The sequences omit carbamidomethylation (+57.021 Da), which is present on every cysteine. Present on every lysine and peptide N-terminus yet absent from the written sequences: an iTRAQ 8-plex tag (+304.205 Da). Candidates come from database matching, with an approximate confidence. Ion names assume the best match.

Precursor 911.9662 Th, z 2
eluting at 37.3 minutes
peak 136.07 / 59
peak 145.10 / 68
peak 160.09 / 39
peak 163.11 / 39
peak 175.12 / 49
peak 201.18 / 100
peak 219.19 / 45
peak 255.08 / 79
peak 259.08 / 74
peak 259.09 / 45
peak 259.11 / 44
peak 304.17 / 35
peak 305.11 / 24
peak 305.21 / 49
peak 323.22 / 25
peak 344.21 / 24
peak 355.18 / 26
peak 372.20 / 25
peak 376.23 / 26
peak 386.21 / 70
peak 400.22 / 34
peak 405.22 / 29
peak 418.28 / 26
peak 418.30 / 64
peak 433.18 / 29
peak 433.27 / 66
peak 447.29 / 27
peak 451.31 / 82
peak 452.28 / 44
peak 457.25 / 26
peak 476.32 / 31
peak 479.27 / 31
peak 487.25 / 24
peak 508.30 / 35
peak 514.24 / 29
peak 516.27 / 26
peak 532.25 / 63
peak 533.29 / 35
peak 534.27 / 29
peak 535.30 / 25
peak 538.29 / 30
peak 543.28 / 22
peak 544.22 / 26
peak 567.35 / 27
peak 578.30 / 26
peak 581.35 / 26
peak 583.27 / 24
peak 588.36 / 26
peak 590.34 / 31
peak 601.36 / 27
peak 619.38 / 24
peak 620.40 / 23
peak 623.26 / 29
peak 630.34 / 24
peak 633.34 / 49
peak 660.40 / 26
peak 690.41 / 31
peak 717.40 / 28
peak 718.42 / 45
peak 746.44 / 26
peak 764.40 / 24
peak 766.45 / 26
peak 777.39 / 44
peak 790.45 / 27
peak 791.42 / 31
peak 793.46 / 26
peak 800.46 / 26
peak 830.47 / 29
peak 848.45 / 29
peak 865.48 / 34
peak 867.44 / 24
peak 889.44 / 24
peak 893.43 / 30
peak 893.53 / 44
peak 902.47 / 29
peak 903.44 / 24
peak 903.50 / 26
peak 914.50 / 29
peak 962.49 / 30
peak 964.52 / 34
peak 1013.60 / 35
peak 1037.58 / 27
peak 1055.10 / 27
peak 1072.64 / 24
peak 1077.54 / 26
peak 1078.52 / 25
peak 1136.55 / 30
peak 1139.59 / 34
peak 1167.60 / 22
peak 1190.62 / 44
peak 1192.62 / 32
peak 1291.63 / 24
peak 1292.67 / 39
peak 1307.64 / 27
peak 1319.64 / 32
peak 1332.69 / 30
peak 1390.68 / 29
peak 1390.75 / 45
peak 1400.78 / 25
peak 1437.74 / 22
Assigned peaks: y1 +R (175.12), y3 +ET (405.22), y9 (1077.54), y10 +I (1190.62), y11 +E (1319.64), y12 +A (1390.68), b1 +Q (433.27), b3 +AE (633.34), b4 +I (746.44), b10-H2O (1400.78), cleaved tag (305.21)
Suggested sequence: QAEIISTIEEETR
Chance of being right: 90%
Elemental formula: C70[13C]7H131N20[15N]O29
Calculated monoisotopic mass: 1821.9627 Da
Precursor error: -24.6 ppm
Matched intensity: 12%
Bonds covered: 6 of 12
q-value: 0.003
Protein match: Micro-fibrillar-associated protein 1 C-terminal domain-containing protein (Ahy_B03g068765, A0A445AAR6)
Residues: 102-114
Taxon: Arachis hypogaea

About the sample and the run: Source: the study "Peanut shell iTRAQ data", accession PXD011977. The material is from Arachis hypogaea. Sample details: run type: fraction series; material: shell; extract: high-pH reversed-phase peptide fraction; itraq channels: mixed treatment conditions. Protease: trypsin. The measurements were made on TripleTOF 5600.